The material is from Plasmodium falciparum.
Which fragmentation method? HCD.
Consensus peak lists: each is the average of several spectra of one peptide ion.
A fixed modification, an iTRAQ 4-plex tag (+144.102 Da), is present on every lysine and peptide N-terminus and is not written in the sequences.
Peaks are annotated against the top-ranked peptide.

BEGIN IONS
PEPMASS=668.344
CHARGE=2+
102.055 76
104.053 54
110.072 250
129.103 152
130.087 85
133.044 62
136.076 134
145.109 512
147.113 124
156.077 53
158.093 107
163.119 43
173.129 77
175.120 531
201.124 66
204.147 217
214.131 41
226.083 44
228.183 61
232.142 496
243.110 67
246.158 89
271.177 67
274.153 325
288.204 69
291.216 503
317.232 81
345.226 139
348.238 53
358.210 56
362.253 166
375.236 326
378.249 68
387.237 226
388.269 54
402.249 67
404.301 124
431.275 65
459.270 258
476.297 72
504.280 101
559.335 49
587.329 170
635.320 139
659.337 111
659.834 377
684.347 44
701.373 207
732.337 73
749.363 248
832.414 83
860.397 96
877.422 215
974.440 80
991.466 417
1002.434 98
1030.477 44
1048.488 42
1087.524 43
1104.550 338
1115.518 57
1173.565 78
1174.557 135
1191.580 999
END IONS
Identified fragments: immonium E (102.06); immonium M (104.05); whole tag (145.11); y1-NH3 (158.09); int SL-CO (173.13); y1 (175.12); int SL (201.12); a1 (204.15); b1 (232.14); int NQ (243.11); y2-NH3 (271.18); y2 (288.20); a2 (317.23); b2 (345.23); y3-NH3 (358.21); y3 (375.24); a3 (431.28); b3 (459.27); y4 (504.28); a4 (559.34); b4 (587.33); y5 (635.32); precursor-H2O++ (659.34); precursor-NH3++ (659.83); b5-NH3 (684.35); b5 (701.37); y6-NH3 (732.34); y6 (749.36); b6 (832.41); y7-NH3 (860.40); y7 (877.42); y8-NH3 (974.44); y8 (991.47); b8-H2O (1030.48); b8 (1048.49); y9-NH3 (1087.52); y9 (1104.55)
Hits:
1. SLNQNMESLR (confidence 0.99)
Mods: only the fixed ones
Molecular formula: C51[13C]3H94N17[15N]O19S
Bond coverage: 9 of 9
Stretches of unproven order: none